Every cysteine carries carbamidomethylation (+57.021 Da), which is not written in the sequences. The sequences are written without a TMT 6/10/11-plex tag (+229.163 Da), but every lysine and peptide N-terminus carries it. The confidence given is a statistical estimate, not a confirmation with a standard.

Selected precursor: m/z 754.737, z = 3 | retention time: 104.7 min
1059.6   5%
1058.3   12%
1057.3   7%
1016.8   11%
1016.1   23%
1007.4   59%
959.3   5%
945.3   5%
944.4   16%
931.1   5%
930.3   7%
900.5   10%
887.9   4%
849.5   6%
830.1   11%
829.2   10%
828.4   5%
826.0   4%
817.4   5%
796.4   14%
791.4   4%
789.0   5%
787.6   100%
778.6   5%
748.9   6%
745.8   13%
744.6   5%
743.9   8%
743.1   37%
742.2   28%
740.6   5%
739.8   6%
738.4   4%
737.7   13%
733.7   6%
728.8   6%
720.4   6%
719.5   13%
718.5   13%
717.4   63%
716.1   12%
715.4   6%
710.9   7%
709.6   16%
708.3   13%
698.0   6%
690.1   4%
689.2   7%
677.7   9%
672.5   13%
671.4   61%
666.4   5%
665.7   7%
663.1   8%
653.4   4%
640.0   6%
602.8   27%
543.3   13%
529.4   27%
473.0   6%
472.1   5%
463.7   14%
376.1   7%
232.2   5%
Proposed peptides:
- FTPNPSAIFQTSAPQTLNV: almost certain
PTMs: only the fixed ones | Chemical formula: C100[13C]4H161N24[15N]O31 | Share of listed intensity explained: 55% | Bond coverage: 9 of 18 | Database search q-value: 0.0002 | Protein: MAP6 domain-containing protein 1 (Map6d1, Q14BB9) | Protein's organism: Mus musculus | Precursor neutral mass: 2261.189 Da | Order taken from the database: F1-N4, P5-A7, I8-F9, P14-T16, N18-V19
Matched peaks: b13-H2O++ (787.6), b11++ (717.4), y6+ (671.4), b17-H2O++ (1007.4), y7+ (742.2), b9++ (602.8), b17++ (1016.1), b7+ (944.4), b13++ (796.4), b11-H2O++ (708.3), y6+ M+1 (672.5), y10+ (1058.3), y8+ (829.2), y9+ (930.3), b4+ (689.2), b7+ M+1 (945.3), b16++ (959.3), y9+ M+1 (931.1)

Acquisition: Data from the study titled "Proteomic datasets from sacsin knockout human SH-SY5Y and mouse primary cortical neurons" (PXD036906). organism=Mus musculus. Proteolysis was carried out with trypsin. Precursor fragmentation: CID. The fragment scans are low resolution (about ±0.5 m/z).